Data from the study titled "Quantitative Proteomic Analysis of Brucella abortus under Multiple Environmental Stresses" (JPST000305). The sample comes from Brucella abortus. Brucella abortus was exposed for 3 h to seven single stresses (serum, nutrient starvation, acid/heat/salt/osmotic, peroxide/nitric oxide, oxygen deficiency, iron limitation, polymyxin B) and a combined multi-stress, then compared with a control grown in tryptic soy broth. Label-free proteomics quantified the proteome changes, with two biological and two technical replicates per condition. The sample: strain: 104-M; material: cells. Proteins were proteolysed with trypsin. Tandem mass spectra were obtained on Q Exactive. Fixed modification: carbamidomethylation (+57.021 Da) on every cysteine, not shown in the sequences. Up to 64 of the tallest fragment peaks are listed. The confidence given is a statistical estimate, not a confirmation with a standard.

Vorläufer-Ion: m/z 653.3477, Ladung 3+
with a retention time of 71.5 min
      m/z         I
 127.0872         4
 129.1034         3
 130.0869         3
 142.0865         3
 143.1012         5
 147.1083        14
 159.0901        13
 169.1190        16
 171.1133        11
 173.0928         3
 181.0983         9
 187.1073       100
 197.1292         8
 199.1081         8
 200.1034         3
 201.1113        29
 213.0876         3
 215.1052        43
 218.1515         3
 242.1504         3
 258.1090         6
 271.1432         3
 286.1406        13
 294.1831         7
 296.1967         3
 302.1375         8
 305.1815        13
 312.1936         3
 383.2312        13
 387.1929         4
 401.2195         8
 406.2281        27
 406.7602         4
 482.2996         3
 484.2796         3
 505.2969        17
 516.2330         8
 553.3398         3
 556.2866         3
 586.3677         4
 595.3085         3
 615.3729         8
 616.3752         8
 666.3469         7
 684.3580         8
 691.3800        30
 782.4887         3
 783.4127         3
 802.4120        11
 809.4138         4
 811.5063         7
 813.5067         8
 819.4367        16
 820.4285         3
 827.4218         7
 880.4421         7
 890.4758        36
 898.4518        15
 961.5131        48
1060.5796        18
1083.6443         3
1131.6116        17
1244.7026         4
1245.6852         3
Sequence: DVAETPTLAVAAQWVTSAK [99%]
Error: +2.9 ppm
Explained intensity: 75%
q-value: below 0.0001
Protein match: 31 kDa immunogenic protein (bcsP31, P0A3T3)
Position in protein: 251-269
Species: Brucella abortus
Neutral mass: 1957.021 Da
Fragment annotation: 218.1515 y(2)+ | 305.1815 y(3)+ | 406.2281 y(4)+ | 505.2969 y(5)+ | 691.3800 y(6)+ | 819.4367 y(7)+ | 890.4758 y(8)+ | 961.5131 y(9)+ | 1060.5796 y(10)+ | 1131.6116 y(11)+ | 1244.7026 y(12)+ | 215.1052 b(2)+ | 286.1406 b(3)+ | 516.2330 b(5)+ | 827.4218 b(8)+ | 898.4518 b(9)+ | 129.1034 y(1)-H2O+ | 130.0869 y(1)-NH3+ | 802.4120 y(7)-NH3+ | 401.2195 y(7)-H2O++ | 809.4138 b(8)-H2O+ | 880.4421 b(9)-H2O+ | 187.1073 a(2)+ | 171.1133 int. VA | 181.0983 int. TP-H2O | 199.1081 int. TP | 200.1034 int. AQ | 242.1504 int. AVA | 271.1432 int. AAQ | 294.1831 int. PTL-H2O | 302.1375 int. AET | 312.1936 int. PTL | 383.2312 int. PTLA | 482.2996 int. PTLAV | 553.3398 int. PTLAVA | 159.0901 immonium W